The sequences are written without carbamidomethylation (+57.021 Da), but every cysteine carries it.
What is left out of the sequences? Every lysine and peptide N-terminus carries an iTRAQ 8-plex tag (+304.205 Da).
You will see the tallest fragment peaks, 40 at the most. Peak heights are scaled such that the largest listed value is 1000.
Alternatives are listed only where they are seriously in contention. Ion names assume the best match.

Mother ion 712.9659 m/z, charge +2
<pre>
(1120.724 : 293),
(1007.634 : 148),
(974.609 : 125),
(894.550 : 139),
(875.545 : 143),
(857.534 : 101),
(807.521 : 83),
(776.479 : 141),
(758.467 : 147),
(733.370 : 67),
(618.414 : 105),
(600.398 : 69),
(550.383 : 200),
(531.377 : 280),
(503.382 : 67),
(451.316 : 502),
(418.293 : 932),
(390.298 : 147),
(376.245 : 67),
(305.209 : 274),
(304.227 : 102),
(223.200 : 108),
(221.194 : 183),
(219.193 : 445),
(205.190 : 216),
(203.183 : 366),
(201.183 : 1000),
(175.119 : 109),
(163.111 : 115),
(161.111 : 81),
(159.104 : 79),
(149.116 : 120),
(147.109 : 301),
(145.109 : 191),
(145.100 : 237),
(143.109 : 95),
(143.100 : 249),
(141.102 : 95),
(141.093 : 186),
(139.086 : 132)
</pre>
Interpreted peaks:
451.316  y1 +K
550.383  y2 +V
807.521  y5 +GTV
894.550  y6 +S
1007.634  y7 +L
418.293  b1 +L
531.377  b2 +L
618.414  b3 +S
776.479  b5 +GT
875.545  b6 +V
974.609  b7 +V
600.398  b3-H2O
758.467  b5-H2O
857.534  b6-H2O
390.298  a1
503.382  a2
305.209  cleaved tag
Possible peptides:
1. LLSGTVVK, probability 99%
Mods: only the fixed ones | Chemical formula: C51[13C]14H117N15[15N]2O17 | Precursor mass error: -3.6 ppm | From protein: Nucleic acid-binding protein (nbp1, B0JPE8) | Location: 193-200 | Observed mass: 1423.917 Da

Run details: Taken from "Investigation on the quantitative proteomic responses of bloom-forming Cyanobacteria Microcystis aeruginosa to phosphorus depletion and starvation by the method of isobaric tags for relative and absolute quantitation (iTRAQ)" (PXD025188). Species: Microcystis aeruginosa. Conditions of this sample: strain: FACHB-905; material: cells; medium: BG-11 with varied phosphorus; time: 7 days; mixed conditions: phosphorus 5.4 mg/L (2 replicates), 0.054 mg/L (3 replicates), 0 mg/L (3 replicates); fraction: SCX fraction 6. Peptides were produced with trypsin as the protease. Instrument: Q Exactive HF, HCD.